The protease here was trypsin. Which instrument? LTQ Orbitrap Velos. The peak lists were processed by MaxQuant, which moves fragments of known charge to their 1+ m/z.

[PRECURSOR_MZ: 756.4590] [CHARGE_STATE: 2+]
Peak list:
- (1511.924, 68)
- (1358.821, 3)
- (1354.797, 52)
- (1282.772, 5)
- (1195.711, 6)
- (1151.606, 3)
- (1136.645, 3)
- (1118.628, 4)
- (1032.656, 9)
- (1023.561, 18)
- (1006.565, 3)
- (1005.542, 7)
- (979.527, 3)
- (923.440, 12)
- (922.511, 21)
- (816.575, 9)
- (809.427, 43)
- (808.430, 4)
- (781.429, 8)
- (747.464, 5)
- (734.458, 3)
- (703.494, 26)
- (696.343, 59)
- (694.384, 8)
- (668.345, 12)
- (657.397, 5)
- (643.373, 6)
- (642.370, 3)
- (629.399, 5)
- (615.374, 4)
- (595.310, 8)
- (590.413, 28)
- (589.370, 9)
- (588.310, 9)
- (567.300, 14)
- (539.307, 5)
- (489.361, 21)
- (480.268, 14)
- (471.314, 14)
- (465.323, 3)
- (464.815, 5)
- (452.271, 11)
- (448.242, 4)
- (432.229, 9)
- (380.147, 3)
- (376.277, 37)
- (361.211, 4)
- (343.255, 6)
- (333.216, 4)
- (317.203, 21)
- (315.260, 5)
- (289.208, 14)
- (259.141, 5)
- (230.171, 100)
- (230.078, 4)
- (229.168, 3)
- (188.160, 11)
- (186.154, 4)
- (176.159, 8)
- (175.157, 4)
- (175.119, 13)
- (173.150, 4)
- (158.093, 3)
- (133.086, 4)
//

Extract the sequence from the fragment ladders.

Given a precursor m/z of 756.4590 and a charge of 2+, the neutral mass equals 1510.903 Da.

y series, C-terminal end first, starting from the mass of water plus a proton (19.018):
y1 376.277: +357.259 = K(+229.16)
y2 489.361: +113.084 = L/I
y3 590.413: +101.052 = T
y4 703.494: +113.081 = L/I
y5 816.575: +113.081 = L/I
y7 1032.656: +216.081 = a gap (could be D + T, or E + S, in either order)
y8 1195.711: +163.055 = Y
MH+ minus the last y ion: 316.20 = S with the terminal +229.16

b ladder, starting at 1.007 for a proton, read from the N-terminus:
b1 317.203: +316.196 = S with the terminal +229.16
b2 480.268: +163.065 = Y
b3 567.300: +87.032 = S
b4 696.343: +129.043 = E
b5 809.427: +113.084 = L/I
b6 922.511: +113.084 = L/I
b7 1023.561: +101.050 = T
b8 1136.645: +113.084 = L/I
Last b ion to whole peptide (MH+, less water): 357.26 = K(+229.16)

The spectrum matches [+229.1629]-SYSEILTLK[+229.1629], whose calculated mass is 1510.901 Da. Caveat: nothing in these steps tells L from I.

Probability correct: 99%
Assignments: 230.171 [tag ion], 289.208 [a1], 317.203 [b1], 376.277 [y1], 380.147 [int YSE], 452.271 [a2], 480.268 [b2], 489.361 [y2], 539.307 [a3], 567.300 [b3], 590.413 [y3], 668.345 [a4], 696.343 [b4], 703.494 [y4], 781.429 [a5], 809.427 [b5], 816.575 [y5], 922.511 [b6], 1005.542 [b7-H2O], 1023.561 [b7], 1032.656 [y7], 1118.628 [b8-H2O], 1136.645 [b8], 1195.711 [y8]